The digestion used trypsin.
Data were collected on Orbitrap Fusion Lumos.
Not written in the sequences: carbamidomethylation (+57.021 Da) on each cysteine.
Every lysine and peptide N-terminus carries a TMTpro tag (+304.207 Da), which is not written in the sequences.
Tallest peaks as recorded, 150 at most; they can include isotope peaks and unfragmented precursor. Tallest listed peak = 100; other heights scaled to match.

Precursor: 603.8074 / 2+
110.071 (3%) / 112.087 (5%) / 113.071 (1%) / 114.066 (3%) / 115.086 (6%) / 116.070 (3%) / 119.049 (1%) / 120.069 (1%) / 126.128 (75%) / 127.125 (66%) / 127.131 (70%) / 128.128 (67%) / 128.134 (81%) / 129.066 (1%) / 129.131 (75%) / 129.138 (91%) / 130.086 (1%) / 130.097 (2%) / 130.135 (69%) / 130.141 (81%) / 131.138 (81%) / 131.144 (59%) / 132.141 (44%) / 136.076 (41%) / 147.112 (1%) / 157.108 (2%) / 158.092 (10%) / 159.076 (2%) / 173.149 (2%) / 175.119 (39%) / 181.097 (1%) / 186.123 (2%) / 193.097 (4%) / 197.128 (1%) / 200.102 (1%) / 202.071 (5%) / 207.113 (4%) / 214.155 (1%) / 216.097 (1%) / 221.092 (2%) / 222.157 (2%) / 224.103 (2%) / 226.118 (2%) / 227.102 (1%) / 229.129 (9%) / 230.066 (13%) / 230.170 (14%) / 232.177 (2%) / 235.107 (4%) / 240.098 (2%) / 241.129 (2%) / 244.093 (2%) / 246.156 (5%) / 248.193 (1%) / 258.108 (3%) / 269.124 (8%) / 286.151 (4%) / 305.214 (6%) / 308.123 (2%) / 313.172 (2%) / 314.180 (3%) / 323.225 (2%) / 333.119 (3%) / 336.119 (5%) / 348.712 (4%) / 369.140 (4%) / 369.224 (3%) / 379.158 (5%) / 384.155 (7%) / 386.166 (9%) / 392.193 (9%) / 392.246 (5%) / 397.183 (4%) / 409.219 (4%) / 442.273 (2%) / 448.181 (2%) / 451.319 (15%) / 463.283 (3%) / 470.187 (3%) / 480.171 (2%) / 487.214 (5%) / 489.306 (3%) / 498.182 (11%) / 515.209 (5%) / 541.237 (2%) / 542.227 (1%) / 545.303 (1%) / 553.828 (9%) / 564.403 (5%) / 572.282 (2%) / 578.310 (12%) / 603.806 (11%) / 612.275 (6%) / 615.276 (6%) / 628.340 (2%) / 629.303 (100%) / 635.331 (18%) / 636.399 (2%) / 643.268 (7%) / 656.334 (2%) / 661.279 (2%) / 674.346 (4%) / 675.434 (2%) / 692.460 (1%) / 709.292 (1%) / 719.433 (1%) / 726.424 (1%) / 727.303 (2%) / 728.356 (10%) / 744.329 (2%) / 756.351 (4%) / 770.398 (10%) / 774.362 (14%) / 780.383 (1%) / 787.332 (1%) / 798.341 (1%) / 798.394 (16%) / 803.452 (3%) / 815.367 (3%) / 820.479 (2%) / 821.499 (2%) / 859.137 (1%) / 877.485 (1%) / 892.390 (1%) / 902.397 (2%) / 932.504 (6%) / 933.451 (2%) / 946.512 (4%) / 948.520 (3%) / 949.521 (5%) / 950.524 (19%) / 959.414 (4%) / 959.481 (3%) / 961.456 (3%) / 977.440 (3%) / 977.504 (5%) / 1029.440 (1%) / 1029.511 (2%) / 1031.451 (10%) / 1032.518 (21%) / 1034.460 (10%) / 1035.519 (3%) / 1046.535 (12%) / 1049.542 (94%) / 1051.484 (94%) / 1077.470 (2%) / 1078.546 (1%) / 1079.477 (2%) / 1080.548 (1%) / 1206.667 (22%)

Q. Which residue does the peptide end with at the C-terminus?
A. Residue: arginine (R).

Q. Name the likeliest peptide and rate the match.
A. SADGYYAR
Confidence in the match: 99%

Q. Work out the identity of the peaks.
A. 112.087 = immonium R-NH3; 126.128 = reporter ion; 127.125 = reporter ion; 127.131 = reporter ion; 128.128 = reporter ion; 128.134 = reporter ion; 129.131 = reporter ion; 129.138 = reporter ion; 130.135 = reporter ion; 130.141 = reporter ion; 131.138 = reporter ion; 131.144 = reporter ion; 132.141 = reporter ion; 136.076 = immonium Y; 157.108 = y1-H2O; 158.092 = y1-NH3; 175.119 = y1; 229.129 = y2-NH3; 244.093 = int ADG; 246.156 = y2; 305.214 = whole tag; 336.119 = int DGY; 384.155 = int GYY; 392.193 = y3-NH3; 392.246 = b1; 409.219 = y3; 463.283 = b2; 572.282 = y4; 578.310 = b3; 603.806 = precursor++; 612.275 = y5-NH3; 629.303 = y5; 635.331 = b4; 727.303 = y6-NH3; 744.329 = y6; 770.398 = a5; 780.383 = b5-H2O; 798.341 = y7-NH3; 798.394 = b5; 815.367 = y7; 961.456 = b6

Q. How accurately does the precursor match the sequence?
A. Error +0.1 ppm vs. calculated m/z 603.8073.